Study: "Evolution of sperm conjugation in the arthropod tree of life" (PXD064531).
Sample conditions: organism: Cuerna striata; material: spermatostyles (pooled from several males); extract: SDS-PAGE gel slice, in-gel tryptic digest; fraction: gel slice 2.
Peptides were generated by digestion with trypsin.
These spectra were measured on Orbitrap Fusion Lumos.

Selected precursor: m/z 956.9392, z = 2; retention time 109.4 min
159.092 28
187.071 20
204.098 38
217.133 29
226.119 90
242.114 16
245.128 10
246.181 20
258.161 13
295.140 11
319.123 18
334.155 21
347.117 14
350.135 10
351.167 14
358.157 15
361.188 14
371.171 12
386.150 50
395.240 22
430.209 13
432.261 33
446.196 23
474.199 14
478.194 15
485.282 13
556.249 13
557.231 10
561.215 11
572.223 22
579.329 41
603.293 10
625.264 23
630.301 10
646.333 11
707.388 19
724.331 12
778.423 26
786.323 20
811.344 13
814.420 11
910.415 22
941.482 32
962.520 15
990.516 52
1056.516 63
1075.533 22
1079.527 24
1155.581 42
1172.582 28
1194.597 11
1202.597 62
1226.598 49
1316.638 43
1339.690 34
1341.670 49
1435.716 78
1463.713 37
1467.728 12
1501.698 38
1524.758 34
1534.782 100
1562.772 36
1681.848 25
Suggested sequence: ADPQC(+57.02)WVDYAQFWVK - 99%
Formula: C90H121N21O24S; Precursor error: +1.3 ppm; Bond coverage: 11 of 14; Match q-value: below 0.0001; Measured neutral mass: 1911.864 Da
Peak identities: immonium W at 159.09, b2 at 187.07, y2 at 246.18, int DYA at 350.14, int PQC(+57.02) at 386.15, y3 at 432.26, int DYAQ at 478.19, int C(+57.02)WVD at 561.22, y4 at 579.33, y5 at 707.39, y6 at 778.42, int PQC(+57.02)WVD at 786.32, y7 at 941.48, y8 at 1056.52, y9 at 1155.58, y10 at 1341.67, y11 at 1501.70